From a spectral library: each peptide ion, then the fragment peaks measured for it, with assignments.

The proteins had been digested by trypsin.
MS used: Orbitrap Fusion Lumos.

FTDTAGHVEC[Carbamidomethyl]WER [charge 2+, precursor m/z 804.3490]
138.055 9
141.427 8
147.113 11
148.419 18
148.458 13
157.765 7
161.842 7
175.119 22 y1
195.087 10 internal GH
195.470 9
217.082 15 internal TD
221.128 10 a2
270.146 9
300.123 10
388.212 13
437.928 11
508.227 20 y7^2+
572.258 16 y9^2+
650.269 24 y4
688.594 15
696.340 15
730.311 18 b7
779.312 78 y5
878.375 89 y6
1015.430 36 y7
1072.450 100 y8
1073.470 35
1079.459 19
1143.497 58 y9
1359.565 48 y11
ID confidence: very high